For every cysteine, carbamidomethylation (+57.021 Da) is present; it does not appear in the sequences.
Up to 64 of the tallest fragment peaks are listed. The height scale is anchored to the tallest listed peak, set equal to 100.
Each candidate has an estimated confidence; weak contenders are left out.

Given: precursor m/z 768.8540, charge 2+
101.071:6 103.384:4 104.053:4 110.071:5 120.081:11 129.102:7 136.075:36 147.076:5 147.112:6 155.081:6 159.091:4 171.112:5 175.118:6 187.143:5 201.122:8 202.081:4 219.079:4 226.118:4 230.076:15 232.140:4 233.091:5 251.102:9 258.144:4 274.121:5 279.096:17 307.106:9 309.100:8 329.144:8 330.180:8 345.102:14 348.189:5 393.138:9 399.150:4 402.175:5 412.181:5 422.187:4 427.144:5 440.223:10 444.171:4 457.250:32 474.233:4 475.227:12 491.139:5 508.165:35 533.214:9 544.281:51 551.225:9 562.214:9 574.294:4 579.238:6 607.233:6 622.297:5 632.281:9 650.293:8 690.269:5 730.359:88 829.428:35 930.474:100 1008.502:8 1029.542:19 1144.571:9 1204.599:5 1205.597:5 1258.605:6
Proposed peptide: YDNDVTVWSPQGR [almost certain]
Modified residues: none
Chemical formula: C67H97N19O23
Theoretical neutral mass: 1535.7005 Da
Precursor mass error: -4.6 ppm
Bond coverage: 10 of 12
Observed mass: 1535.693 Da
Order taken from the database: Y1-D2, P10-Q11
Interpreted peaks: 175.118 (y1), 232.140 (y2), 457.250 (y4), 544.281 (y5), 730.359 (y6), 829.428 (y7), 930.474 (y8), 1029.542 (y9), 1144.571 (y10), 1258.605 (y11), 279.096 (b2), 393.138 (b3), 508.165 (b4), 607.233 (b5), 440.223 (y4-NH3), 491.139 (b4-NH3), 690.269 (b6-H2O), 251.102 (a2), 579.238 (a5), 201.122 (VT internal), 202.081 (DN-CO internal), 226.118 (PQ internal), 230.076 (DN internal), 329.144 (NDV internal), 345.102 (DND internal), 444.171 (DNDV internal), 474.233 (TVWS internal), 101.071 (immonium Q), 136.075 (immonium Y), 159.091 (immonium W)

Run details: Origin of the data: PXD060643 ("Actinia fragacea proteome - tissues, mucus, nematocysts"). The specimen is from Actinia fragacea. Recorded for this sample: extract: SDT buffer protein extract, trypsin digest. The protein sample was treated with trypsin for digestion. Setup: Q Exactive HF, HCD.